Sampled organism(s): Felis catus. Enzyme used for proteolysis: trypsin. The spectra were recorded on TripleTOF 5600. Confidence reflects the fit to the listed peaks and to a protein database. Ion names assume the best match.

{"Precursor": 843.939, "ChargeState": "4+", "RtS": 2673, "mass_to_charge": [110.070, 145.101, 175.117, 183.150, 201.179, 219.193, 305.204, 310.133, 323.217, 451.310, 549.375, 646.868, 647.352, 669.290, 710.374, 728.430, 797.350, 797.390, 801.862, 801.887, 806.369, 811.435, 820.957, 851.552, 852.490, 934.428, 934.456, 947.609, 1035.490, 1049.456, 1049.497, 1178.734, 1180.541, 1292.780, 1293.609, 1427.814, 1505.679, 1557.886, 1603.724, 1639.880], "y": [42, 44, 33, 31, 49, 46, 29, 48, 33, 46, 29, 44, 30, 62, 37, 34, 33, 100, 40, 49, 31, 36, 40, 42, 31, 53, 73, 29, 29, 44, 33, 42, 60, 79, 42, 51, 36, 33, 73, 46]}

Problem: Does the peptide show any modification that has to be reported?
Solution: Yes. On the peptide: an iTRAQ 8-plex tag on the N-terminus and an iTRAQ 8-plex tag on K1.

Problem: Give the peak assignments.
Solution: Imm-H = 110.070, y1 = 175.117, internal-PPDIMD = 669.290, y6 = 710.374, b7 2+ = 728.430, y7 = 797.390, y14 2+ = 801.862, b9-NH3 2+ = 820.957, b2 = 851.552, y8 = 934.456, y9 = 1049.497, b5 = 1178.734, y10 = 1180.541, b6 = 1292.780, y11 = 1293.609, y13 = 1505.679, b9-H2O = 1639.880

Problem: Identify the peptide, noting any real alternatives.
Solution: [iTRAQ8plex]-K[iTRAQ8plex]NPMVNYTTIPPDIMDHSVSAFMR
Certainty: 99%

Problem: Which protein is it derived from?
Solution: Sulfotransferase (LOC101088902, A0ABI7ZWZ8), residues 234 to 257.

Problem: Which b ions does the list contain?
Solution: b2, b5, b6 and b7.

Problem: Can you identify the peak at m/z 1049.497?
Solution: mz=1049.497; ion=y9; description=the last 9 residues (DHSVSAFMR), charge 1+